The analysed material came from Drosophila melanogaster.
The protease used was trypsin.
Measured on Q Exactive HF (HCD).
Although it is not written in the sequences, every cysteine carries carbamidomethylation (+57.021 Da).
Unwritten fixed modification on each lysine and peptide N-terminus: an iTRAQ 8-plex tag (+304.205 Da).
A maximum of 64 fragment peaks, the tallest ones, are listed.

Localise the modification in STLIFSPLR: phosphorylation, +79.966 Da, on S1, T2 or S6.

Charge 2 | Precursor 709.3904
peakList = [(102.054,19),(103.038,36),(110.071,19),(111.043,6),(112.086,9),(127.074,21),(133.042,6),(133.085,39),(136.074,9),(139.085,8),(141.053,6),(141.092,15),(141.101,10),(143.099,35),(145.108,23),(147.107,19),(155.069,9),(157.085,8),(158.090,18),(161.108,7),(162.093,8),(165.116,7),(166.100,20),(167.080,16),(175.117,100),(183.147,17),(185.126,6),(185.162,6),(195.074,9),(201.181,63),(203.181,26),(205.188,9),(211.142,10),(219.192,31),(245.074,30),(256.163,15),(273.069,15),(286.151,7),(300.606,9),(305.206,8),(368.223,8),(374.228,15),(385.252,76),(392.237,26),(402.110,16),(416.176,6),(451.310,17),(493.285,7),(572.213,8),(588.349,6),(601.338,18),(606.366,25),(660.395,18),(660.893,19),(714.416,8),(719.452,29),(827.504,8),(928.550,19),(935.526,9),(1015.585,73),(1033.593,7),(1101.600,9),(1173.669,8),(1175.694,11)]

The ion evidence from b2 at 493.285, b3 at 606.366 and b4 at 719.452 matches a modified S6 and not a modification on T2. When tested against b1 at 392.237, b3 at 606.366 and b4 at 719.452, the placement at S6 holds and the placement at S1 does not. The modification is assigned to S6: STLIFS(+79.97)PLR.

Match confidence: 0.99
What each peak is: 112.086 -> imm R-NH3, 158.090 -> y1-NH3, 175.117 -> y1, 305.206 -> tag ion, 368.223 -> y3-NH3, 385.252 -> y3, 392.237 -> b1, 493.285 -> b2, 588.349 -> b3-H2O, 601.338 -> y5-H3PO4, 606.366 -> b3, 660.395 -> prec-H3PO4²⁺, 660.893 -> prec-H3PO4²⁺ isotope, 714.416 -> y6-H3PO4, 719.452 -> b4, 827.504 -> y7-H3PO4, 928.550 -> y8-H3PO4, 935.526 -> b6-H3PO4